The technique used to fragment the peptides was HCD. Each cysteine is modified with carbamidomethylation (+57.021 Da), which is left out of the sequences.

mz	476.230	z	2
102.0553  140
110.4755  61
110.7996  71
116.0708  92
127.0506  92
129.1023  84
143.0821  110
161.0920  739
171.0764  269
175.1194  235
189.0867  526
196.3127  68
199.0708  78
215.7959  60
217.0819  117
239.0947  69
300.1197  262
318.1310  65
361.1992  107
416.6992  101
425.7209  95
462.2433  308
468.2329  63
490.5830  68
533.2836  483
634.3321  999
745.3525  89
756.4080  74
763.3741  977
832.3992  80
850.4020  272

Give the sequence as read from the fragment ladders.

Neutral mass 950.445 Da (precursor m/z 476.230, 2+).

y series, read from the C-terminus, starting from water plus a proton (19.018):
y1 175.1194: +156.1016 = R
y2 361.1992: +186.0798 = W
y3 462.2433: +101.0441 = T
y4 533.2836: +71.0403 = A
y5 634.3321: +101.0485 = T
y6 763.3741: +129.0420 = E
y7 850.4020: +87.0279 = S
From the last y ion to the whole peptide (MH+): 101.05 = T

Start at 1.007 (a proton) and follow the b series from the N-terminus:
b2 189.0867: +188.0794 = a gap that fits G + M, or S + T (order open)
b3 318.1310: +129.0443 = E

Sequence matched: TSETATWR (theoretical mass 950.446 Da).

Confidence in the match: firm, 99%
Ions assigned: 175.1194 = y1, 361.1992 = y2, 462.2433 = y3, 533.2836 = y4, 634.3321 = y5, 763.3741 = y6, 850.4020 = y7, 189.0867 = b2, 318.1310 = b3, 832.3992 = y7-H2O, 416.6992 = y7-H2O²⁺, 171.0764 = b2-H2O, 300.1197 = b3-H2O, 161.0920 = a2, 199.0708 = internal-SE-H2O, 217.0819 = internal-SE, 102.0553 = Imm-E